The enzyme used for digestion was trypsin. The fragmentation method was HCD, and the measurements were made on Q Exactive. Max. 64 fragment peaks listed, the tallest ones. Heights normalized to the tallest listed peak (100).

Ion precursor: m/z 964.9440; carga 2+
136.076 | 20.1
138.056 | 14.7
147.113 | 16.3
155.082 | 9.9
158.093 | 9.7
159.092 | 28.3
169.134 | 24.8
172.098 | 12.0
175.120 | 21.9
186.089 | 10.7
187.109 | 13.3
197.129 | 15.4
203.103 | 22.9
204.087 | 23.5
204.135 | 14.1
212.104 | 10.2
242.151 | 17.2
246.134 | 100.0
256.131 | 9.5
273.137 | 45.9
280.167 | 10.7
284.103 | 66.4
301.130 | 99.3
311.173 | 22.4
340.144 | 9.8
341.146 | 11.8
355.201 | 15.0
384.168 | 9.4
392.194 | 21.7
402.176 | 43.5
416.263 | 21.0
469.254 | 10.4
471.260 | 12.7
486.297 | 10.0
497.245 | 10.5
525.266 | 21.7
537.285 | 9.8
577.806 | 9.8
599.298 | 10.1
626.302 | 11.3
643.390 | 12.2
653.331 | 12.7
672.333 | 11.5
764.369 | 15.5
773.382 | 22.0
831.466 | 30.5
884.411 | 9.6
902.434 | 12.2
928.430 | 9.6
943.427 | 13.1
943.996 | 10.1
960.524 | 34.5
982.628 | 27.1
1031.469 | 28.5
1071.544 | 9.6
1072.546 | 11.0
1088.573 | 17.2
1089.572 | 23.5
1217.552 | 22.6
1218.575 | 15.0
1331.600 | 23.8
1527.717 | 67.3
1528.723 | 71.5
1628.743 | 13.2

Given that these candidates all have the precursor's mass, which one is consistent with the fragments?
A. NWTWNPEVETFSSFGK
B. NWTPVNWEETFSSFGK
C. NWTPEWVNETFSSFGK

B; NWTPVNWEETFSSFGK. Matched b and y ions stand at 11 for A, 14 for B and 11 for C.

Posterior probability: 0.99
Assigned peaks: {"147.113": "y1 +K", "204.135": "y2 +G", "525.266": "y5 +SSF", "672.333": "y6 +F", "773.382": "y7 +T", "902.434": "y8 +E", "1031.469": "y9 +E", "1217.552": "y10 +W", "1331.600": "y11 +N", "1527.717": "y13 +PV", "764.369": "y13 2+", "1628.743": "y14 +T", "301.130": "b2 +NW", "402.176": "b3 +T", "187.109": "y2-NH3", "884.411": "y8-H2O", "284.103": "b2-NH3", "384.168": "b3-H2O", "273.137": "a2", "169.134": "int PV-CO", "197.129": "int PV", "311.173": "int PVN", "159.092": "immonium W", "1528.723": "y13 iso1"}